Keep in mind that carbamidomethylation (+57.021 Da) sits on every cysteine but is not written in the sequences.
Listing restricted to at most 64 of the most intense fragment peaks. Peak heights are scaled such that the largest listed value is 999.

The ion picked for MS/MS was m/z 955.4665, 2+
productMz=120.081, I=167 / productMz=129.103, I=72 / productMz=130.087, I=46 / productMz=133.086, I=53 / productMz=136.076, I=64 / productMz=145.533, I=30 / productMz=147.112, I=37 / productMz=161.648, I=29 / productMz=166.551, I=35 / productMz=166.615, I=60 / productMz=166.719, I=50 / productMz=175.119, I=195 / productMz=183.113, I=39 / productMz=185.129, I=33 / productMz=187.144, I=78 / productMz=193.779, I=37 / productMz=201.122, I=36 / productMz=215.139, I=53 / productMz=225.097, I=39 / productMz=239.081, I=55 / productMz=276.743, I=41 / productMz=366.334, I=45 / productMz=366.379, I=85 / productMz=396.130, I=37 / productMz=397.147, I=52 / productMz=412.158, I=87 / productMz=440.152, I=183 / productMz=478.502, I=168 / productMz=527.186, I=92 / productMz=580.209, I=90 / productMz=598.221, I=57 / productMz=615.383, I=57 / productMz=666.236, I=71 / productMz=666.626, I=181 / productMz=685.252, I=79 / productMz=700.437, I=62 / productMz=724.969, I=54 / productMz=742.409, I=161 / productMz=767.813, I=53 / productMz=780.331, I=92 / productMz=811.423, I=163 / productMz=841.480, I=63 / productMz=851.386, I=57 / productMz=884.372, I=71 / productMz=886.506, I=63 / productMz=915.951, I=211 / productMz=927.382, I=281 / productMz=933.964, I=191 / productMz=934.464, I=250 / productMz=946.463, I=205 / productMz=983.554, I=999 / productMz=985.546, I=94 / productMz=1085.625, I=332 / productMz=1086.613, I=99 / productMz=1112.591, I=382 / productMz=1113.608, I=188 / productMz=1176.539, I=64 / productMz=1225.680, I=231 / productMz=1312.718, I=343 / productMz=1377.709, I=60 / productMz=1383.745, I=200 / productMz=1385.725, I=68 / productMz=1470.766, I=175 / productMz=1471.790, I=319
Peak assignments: 175.119 = y1 +R, 700.437 = y6, 886.506 = y8 +GE, 983.554 = y9 +P, 1112.591 = y10 +E, 1225.680 = y11 +L, 1312.718 = y12 +S, 1383.745 = y13 +A, 1470.766 = y14 +S, 440.152 = b4, 527.186 = b5 +S, 598.221 = b6 +A, 685.252 = b7 +S, 927.382 = b9 +LE, 580.209 = b6-H2O, 780.331 = b8-H2O, 412.158 = a4, 946.463 = parent-H2O++, 183.113 = SL-H2O internal, 185.129 = LA internal, 201.122 = SL internal, 225.097 = HS internal
Interpretation: [Carbamyl]-GSDHSASLEPGELAELVR
Reliability: 99%
Could also be: none in contention
Modified residues: carbamylation on the N-terminus
Backbone bonds with an ion: 9 of 17
Organism: Homo sapiens
Observed mass: 1908.918 Da

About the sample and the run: Sample species: Homo sapiens. Recorded for this sample: run type: fraction series; strain: HEK293; material: cells; dose: 25 µg peptide; fraction: 01. Protease used: trypsin. Frag. method: HCD.